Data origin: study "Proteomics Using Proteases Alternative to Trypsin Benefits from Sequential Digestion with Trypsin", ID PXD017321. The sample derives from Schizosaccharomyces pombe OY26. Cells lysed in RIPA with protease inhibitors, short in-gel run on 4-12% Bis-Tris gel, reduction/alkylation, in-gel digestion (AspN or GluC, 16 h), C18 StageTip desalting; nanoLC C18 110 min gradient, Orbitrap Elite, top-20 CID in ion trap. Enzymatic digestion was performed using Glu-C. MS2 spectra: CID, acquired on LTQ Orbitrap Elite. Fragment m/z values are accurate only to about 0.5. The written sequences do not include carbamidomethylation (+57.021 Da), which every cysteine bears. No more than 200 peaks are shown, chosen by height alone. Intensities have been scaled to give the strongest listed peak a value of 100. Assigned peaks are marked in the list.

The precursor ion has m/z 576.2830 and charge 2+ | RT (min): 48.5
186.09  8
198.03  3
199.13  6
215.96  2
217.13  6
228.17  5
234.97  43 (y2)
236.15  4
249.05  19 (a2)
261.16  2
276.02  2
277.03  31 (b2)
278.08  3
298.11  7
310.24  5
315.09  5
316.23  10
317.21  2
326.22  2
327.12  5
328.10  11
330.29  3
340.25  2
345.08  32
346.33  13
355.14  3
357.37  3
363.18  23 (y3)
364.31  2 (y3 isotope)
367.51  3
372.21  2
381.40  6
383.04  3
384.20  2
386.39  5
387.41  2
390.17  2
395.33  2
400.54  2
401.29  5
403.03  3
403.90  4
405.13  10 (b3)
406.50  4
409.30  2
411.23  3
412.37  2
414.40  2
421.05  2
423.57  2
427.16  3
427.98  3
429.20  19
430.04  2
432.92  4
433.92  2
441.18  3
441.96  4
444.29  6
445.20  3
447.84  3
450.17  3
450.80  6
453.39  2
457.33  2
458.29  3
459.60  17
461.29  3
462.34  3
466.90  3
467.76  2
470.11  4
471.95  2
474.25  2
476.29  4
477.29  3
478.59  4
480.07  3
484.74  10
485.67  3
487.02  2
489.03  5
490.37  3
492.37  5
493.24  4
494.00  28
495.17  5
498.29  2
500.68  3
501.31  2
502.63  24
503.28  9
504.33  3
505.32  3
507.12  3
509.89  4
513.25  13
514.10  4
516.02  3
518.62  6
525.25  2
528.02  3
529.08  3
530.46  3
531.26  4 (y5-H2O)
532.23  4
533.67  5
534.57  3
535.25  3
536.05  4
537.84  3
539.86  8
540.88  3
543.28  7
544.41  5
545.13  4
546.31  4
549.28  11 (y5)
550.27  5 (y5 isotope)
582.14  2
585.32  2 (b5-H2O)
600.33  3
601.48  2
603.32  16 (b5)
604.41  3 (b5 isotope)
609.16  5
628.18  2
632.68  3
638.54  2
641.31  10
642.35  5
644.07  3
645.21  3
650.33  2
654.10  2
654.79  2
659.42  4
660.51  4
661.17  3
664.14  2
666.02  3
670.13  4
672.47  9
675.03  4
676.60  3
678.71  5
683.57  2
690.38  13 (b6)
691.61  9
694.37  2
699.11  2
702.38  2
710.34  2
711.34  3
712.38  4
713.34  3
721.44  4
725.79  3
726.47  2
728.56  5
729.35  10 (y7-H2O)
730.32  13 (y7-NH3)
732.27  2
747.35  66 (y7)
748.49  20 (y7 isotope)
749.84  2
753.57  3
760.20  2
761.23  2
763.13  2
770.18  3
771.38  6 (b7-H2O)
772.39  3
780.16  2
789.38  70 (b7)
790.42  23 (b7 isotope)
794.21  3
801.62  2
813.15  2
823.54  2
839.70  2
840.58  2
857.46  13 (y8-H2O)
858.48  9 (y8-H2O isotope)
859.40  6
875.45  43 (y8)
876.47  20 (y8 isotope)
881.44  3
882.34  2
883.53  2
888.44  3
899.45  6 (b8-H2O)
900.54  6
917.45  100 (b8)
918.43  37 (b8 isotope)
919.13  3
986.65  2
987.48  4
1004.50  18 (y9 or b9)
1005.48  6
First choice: FEKPTSVQSE - 99%
Modifications: none | Theoretical neutral mass: 1150.5506 Da | Explained intensity: 47% | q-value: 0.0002 | Order taken from the database: F1-E2, P4-T5, S9-E10